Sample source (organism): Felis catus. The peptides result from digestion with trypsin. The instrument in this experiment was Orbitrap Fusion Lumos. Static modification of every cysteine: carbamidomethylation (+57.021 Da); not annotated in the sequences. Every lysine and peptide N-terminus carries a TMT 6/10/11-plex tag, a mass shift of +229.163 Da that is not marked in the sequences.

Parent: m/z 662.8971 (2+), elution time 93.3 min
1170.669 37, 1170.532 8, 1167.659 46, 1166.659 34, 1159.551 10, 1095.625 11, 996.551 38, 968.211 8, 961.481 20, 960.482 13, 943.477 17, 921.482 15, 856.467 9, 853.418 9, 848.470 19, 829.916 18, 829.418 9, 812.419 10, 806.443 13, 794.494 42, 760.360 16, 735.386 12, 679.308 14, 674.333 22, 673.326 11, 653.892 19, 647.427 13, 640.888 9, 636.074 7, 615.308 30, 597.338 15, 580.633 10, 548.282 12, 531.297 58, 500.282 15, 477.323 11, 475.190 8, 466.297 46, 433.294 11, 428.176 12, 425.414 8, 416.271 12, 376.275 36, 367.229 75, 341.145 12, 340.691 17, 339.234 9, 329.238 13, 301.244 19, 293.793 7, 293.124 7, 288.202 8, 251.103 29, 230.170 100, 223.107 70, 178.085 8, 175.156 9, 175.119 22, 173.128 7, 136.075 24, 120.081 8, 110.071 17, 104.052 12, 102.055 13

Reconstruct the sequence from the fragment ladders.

From precursor m/z 662.8971 and charge 2+, the neutral mass comes to 1323.780 Da.

y series read C-terminus first; origin at water plus a proton (19.018):
y1 376.275: +357.257 = K(+229.16)
y2 477.323: +101.048 = T
y4 647.427: +170.104 = possibly A + V, or G + L/I (order not shown)
y5 794.494: +147.067 = F
y7 996.551: +202.057 = possibly D + S (order not shown)
Step from the last y ion to MH+: 328.24 = V with the terminal +229.16

b ions: N-terminus first, starting mass one proton (1.007):
b1 329.238: +328.231 = V with the terminal +229.16
b2 416.271: +87.033 = S
b3 531.297: +115.026 = D
b5 735.386: +204.089 = possibly F + G (order not shown)
b6 848.470: +113.084 = L/I
Spacing between the final b ion and MH+ minus water: 458.31 = possibly K(+229.16) + T (order not shown)

The complement of y 647.427 lies 57.02 from b 735.386: G

The peptide assignment is VSDFGLTK, for which the calculated mass is 1323.780 Da. The masses do not tell L from I, so that choice is not read from the ladders.

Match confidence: near certain, 99%
Peaks accounted for:
ion	m/z
y1	376.275
y2	477.323
y4	647.427
y5	794.494
y7	996.551
b1	329.238
b2	416.271
b3	531.297
b5	735.386
b6	848.470
a1	301.244
prec-H2O++	653.892
imm. F	120.081
cleaved tag	230.170